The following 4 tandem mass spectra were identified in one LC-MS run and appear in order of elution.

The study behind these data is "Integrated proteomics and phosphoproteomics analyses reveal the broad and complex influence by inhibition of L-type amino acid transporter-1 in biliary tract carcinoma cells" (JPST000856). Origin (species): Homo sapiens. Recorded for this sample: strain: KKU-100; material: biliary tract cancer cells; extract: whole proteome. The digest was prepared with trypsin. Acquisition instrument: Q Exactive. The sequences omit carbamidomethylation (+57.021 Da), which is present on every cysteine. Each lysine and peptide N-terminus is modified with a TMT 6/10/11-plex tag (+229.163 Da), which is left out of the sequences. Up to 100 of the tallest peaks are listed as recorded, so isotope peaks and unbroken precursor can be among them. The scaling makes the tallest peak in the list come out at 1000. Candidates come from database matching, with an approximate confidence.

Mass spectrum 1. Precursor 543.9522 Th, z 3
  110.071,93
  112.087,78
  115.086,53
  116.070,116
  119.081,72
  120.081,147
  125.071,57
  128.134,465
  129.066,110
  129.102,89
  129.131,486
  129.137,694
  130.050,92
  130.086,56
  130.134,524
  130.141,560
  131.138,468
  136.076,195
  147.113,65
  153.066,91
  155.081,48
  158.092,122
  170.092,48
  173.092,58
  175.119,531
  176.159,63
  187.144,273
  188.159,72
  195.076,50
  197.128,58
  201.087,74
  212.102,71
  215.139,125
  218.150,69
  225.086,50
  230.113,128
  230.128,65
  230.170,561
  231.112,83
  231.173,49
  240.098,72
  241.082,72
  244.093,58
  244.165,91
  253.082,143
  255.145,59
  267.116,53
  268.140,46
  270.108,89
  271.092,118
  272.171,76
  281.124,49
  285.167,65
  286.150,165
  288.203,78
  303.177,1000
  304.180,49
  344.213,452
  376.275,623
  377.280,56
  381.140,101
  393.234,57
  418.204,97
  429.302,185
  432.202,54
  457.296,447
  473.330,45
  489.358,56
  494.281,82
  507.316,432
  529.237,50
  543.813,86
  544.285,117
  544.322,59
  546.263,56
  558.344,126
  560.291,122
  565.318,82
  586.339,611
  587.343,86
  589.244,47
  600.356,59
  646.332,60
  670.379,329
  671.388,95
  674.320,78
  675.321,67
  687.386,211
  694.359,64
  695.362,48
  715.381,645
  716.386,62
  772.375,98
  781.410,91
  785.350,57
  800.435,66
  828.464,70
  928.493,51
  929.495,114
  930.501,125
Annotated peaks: y1 = 175.119, y2 = 303.177, y3 = 418.204, y4 = 546.263, y5 = 674.320, b1 = 344.213, b2 = 457.296, b3 = 586.339, b4 = 715.381, b5 = 828.464, y1-NH3 = 158.092, y2-H2O = 285.167, y2-NH3 = 286.150, y4-NH3 = 529.237, y6-NH3 = 785.350, a2 = 429.302, a3 = 558.344, a4 = 687.386, R-NH3 immonium = 112.087, whole tag = 230.170, tag reporter = 128.134, tag reporter = 129.131, tag reporter = 129.137, tag reporter = 130.134, tag reporter = 130.141, tag reporter = 131.138, whole tag iso1 = 231.173, y2 iso1 = 304.180, b3 iso1 = 587.343, y5 iso1 = 675.321, b4 iso1 = 716.386
Possible identities:
  NIEELQQQN[Deamidated]QR: 0.99
Share of listed intensity explained: 57%

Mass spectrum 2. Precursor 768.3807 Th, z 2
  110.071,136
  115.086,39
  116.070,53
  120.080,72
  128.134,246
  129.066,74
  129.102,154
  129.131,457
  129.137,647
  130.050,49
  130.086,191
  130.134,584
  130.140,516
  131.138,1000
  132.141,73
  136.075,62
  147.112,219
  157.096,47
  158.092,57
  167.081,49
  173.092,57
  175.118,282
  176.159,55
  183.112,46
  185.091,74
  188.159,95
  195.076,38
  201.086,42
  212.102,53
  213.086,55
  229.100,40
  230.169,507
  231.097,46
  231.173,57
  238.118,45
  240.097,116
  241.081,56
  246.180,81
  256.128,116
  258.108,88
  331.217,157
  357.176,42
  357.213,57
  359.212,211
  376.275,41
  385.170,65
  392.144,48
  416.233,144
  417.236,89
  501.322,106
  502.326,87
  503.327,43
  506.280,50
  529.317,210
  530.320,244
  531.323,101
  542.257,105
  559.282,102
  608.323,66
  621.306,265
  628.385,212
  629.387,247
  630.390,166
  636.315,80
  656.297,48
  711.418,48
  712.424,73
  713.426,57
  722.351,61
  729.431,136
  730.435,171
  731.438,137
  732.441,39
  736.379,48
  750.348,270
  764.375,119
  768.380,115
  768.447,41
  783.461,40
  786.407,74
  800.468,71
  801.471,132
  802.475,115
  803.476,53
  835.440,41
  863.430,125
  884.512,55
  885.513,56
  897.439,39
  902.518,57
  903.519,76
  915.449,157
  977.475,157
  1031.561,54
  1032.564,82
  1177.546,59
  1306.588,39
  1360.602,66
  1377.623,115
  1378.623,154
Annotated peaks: y1 = 175.118, y5 = 559.282, y7 = 786.407, y8 = 915.449, y10 = 1177.546, b1 = 359.212, b2 = 506.280, b3 = 621.306, b4 = 750.348, b5 = 863.430, b6 = 977.475, y1-NH3 = 158.092, y5-NH3 = 542.257, y6-NH3 = 656.297, y8-H2O = 897.439, a1 = 331.217, a4 = 722.351, a5 = 835.440, precursor²⁺ = 768.380, PSA-H2O internal = 238.118, PSA internal = 256.128, ELN internal = 357.176, PSAQ[Deamidated] internal = 385.170, FDE internal = 392.144, F immonium = 120.080, whole tag = 230.169, tag reporter = 128.134, tag reporter = 129.131, tag reporter = 129.137, tag reporter = 130.134, tag reporter = 130.140, tag reporter = 131.138, tag reporter iso1 = 132.141, whole tag iso1 = 231.173
Possible identities:
  EFDELNPSAQ[Deamidated]R: 0.95
Share of listed intensity explained: 54%

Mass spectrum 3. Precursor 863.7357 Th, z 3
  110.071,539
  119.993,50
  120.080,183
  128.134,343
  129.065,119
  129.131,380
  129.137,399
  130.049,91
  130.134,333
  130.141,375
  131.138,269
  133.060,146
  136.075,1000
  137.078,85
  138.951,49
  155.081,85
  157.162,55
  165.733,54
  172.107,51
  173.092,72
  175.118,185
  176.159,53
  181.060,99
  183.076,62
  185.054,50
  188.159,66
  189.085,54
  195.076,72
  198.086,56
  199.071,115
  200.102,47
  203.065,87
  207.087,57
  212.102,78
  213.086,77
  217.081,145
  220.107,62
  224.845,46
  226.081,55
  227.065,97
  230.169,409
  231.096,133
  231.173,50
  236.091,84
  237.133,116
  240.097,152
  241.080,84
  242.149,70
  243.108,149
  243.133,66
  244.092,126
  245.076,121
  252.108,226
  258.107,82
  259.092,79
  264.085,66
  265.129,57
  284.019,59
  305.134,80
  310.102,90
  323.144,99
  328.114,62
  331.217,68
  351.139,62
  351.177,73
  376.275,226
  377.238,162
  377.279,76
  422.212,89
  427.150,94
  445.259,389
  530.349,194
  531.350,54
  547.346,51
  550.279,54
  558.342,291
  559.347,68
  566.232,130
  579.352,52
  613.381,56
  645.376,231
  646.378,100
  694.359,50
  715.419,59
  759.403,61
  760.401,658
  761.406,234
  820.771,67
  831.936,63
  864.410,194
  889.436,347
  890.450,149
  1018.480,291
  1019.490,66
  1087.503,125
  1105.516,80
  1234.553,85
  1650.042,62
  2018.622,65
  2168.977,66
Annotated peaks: y1 = 133.060, b1 = 331.217, b2 = 445.259, b3 = 558.342, b4 = 645.376, b5 = 760.401, b6 = 889.436, b7 = 1018.480, b8 = 1105.516, b9 = 1234.553, y2-H2O = 243.108, y2-NH3 = 244.092, y5-NH3 = 566.232, b8-H2O = 1087.503, a3 = 530.349, HNA internal = 323.144, VHN internal = 351.177, VHNA internal = 422.212, H immonium = 110.071, whole tag = 230.169, tag reporter = 128.134, tag reporter = 129.131, tag reporter = 129.137, tag reporter = 130.134, tag reporter = 130.141, tag reporter = 131.138, whole tag iso1 = 231.173, a3 iso1 = 531.350, b3 iso1 = 559.347, b4 iso1 = 646.378, b5 iso1 = 761.406, b7 iso1 = 1019.490
Possible identities:
  TNISDEESEQATEMLVHNAQN: 0.99
Share of listed intensity explained: 52%

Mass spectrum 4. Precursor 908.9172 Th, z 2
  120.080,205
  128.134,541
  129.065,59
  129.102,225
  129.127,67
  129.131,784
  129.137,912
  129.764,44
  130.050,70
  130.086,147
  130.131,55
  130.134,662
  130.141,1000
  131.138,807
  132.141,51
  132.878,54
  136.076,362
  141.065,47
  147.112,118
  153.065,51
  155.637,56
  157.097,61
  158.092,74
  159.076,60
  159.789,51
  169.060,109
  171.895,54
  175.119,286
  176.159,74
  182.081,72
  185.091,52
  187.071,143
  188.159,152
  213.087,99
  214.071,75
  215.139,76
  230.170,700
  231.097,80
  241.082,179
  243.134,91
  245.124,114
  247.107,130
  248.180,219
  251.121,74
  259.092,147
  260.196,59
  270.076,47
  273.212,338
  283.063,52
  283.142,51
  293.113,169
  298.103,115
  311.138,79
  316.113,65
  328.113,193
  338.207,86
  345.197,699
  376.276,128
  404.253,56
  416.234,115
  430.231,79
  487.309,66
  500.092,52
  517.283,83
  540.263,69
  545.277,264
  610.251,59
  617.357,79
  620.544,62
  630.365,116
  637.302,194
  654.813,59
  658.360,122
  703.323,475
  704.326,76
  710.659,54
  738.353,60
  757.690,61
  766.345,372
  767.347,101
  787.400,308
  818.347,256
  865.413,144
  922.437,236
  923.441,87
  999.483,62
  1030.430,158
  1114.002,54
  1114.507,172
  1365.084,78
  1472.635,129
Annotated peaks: y1 = 175.119, y4 = 540.263, y5 = 703.323, y6 = 818.347, y8 = 1030.430, y12 = 1472.635, b1 = 345.197, b2 = 416.234, b3 = 545.277, b4 = 658.360, b5 = 787.400, b7 = 999.483, b8 = 1114.507, y1-NH3 = 158.092, y2-NH3 = 245.124, a3 = 517.283, a4 = 630.365, PDD internal = 328.113, F immonium = 120.080, Y immonium = 136.076, whole tag = 230.170, tag reporter = 128.134, tag reporter = 129.127, tag reporter = 129.131, tag reporter = 129.137, tag reporter = 130.131, tag reporter = 130.134, tag reporter = 130.141, tag reporter = 131.138, tag reporter iso1 = 132.141, y5 iso1 = 704.326
Possible identities:
  N[Deamidated]AEIEPDDYFMSR: 0.99
Share of listed intensity explained: 62%